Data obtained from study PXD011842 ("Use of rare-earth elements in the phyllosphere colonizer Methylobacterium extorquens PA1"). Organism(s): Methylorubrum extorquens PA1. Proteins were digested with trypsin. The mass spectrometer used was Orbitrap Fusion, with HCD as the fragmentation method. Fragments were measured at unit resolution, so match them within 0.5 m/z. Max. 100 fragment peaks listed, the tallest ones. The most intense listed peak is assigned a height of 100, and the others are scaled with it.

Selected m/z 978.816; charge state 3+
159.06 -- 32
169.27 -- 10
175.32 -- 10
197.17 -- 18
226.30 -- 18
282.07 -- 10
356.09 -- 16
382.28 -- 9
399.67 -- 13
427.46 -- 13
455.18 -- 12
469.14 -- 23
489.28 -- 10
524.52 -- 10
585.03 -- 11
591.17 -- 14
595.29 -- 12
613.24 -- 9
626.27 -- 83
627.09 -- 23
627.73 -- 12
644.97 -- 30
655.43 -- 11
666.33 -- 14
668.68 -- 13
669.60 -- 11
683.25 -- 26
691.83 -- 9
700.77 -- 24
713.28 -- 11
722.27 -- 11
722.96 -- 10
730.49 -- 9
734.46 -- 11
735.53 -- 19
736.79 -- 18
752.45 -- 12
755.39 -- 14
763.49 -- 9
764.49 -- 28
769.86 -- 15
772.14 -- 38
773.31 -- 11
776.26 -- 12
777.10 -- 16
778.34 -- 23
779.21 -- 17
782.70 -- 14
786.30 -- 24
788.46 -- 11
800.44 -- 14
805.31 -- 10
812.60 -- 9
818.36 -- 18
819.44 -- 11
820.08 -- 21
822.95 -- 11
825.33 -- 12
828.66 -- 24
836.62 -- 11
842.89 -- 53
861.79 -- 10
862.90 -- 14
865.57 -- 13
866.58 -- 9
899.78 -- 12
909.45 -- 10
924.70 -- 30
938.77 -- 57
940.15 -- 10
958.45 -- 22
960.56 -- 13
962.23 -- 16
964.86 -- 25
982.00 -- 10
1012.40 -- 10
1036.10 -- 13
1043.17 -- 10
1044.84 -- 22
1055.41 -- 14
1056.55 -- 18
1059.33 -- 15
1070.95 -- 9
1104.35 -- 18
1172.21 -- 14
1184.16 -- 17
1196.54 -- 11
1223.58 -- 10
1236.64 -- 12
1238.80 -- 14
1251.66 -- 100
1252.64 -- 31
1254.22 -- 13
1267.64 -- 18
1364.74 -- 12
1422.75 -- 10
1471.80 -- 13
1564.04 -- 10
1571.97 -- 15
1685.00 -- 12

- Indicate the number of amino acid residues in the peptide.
  The peptide has 24 residues.

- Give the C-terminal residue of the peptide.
  The residue is arginine (R).

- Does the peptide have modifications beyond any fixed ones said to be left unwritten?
  Yes, carbamidomethylation on C18 and carbamidomethylation on C19.

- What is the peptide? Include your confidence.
  IVWKYEPKQDPSVIPVMC[+57.0215]C[+57.0215]DTVNR
Assignment confidence: 0.99

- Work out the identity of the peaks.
  159.06 [imm. W], 175.32 [y1], 489.28 [y4], 626.27 [y10++], 736.79 [b12++], 764.49 [y6], 772.14 [b19-H2O+++], 776.26 [y13++], 786.30 [b13++], 842.89 [b14++], 924.70 [y7], 1044.84 [b8], 1055.41 [y8], 1251.66 [y10], 1252.64 [y10 isotope], 1364.74 [y11], 1471.80 [b12]

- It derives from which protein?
  Putative PQQ-linked dehydrogenase (TK0001_4166, A0A2N9ATZ4), residues 112 to 135; number of other genes with the same peptide: 2.

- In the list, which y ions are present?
  y1, y4, y6, y7, y8, y10, y11 and y13.

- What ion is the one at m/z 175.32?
  The ion y1 gives the peak at m/z 175.32; it corresponds to the last residue (R), charge 1+.